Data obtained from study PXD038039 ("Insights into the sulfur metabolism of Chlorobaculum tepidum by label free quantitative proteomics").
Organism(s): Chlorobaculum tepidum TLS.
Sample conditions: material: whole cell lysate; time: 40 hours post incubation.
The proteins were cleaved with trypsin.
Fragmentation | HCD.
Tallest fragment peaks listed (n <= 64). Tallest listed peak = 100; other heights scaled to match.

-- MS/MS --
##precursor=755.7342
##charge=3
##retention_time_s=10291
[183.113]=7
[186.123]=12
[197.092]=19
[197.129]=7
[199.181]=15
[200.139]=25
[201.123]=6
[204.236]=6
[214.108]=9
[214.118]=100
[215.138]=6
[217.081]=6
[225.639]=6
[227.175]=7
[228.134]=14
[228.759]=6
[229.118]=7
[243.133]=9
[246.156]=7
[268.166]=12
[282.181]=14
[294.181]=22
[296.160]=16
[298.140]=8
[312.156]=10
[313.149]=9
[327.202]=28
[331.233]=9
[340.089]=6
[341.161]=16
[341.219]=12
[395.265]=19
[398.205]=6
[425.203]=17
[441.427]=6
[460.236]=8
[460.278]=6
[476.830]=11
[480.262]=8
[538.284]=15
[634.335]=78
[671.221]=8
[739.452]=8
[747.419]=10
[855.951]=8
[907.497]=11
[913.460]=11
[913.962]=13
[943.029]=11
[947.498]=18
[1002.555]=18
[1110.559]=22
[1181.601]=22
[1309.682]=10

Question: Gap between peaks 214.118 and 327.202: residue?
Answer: Observed 113.084, residue mass 113.084, matched to leucine or isoleucine (L/I).

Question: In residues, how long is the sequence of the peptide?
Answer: It has 20 residues.

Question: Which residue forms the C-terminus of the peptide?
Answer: Lysine [K].

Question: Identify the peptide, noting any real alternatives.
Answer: VNLIDTVSNKAYAELPGWFK
Conf.: 0.99

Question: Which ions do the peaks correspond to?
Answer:
294.18 y2
480.26 y3
634.34 y5
747.42 y6
947.50 y8
1110.56 y9
1181.60 y10
1309.68 y11
855.95 y15++
913.46 y16++
214.12 b2
327.20 b3
197.09 b2-NH3
538.28 b5-NH3
186.12 a2
183.11 int TV-H2O
199.18 int LI-CO
200.14 int KA
201.12 int TV
215.14 int EL-CO
217.08 int DT
227.18 int LI
228.13 int NL
229.12 int ID
243.13 int EL
268.17 int LPG
341.16 int PGW
341.22 int NLI
913.96 y16++ isotope

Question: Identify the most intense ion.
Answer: Ion b2 is the peak at m/z 214.118: the first 2 residues (VN), charge 1+.

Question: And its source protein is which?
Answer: Sodium:solute symporter family protein (CT1806, Q8KBI1), residues 303 to 322.

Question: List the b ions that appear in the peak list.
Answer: b2 and b3.

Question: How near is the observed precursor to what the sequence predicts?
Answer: The calculated m/z comes out at 755.7353, for an error of -1.5 ppm.